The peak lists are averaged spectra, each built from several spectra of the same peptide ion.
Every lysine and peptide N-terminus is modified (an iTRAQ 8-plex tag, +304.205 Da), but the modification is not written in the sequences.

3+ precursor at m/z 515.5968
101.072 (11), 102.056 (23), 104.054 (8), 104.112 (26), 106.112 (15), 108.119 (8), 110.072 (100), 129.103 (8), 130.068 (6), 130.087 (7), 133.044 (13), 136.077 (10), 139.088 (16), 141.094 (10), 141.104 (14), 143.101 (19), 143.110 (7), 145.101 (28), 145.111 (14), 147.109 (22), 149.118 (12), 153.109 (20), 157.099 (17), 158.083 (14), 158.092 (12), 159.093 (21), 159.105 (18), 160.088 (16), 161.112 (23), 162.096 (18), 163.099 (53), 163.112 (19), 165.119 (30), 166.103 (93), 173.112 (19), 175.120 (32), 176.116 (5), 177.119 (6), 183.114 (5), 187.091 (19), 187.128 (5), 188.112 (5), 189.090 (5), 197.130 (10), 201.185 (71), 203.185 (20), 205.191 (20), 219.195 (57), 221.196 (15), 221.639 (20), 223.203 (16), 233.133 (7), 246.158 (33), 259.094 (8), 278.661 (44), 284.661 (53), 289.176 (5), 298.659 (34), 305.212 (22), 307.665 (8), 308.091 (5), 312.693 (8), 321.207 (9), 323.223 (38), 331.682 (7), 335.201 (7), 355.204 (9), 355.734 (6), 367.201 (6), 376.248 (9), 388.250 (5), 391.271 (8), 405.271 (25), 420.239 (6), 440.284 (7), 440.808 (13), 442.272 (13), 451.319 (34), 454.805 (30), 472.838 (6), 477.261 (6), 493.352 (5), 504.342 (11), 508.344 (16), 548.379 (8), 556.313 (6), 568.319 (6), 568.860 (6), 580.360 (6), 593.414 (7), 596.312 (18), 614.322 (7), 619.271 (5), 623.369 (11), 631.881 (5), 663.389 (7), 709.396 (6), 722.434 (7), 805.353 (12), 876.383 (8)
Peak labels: y(1) +R (175.120), y(2) +A (246.158), y(5) +EED (619.271), y(6) +W (805.353), y(7) +A (876.383), b(1) +H (442.272), b(1)²⁺ (221.639), b(2) +N (556.313), b(2)²⁺ (278.661), b(3)²⁺ +L (335.201), y(1)-NH3 (158.092), b(4)-H2O (722.434), immonium E (102.056), immonium H (110.072), immonium W (159.093), tag ion (305.212)
Likeliest peptide: HNLAWEEDAR
How sure: 0.99
Modified residues: only the fixed ones | Formula: C60[13C]7H101N20[15N]O21 | Theoretical neutral mass: 1543.7686 Da | Cleavages seen: 7 of 9 | Order not fixed by the main ion series: E6-D8

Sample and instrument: Sample organism: Escherichia coli. These are HCD spectra.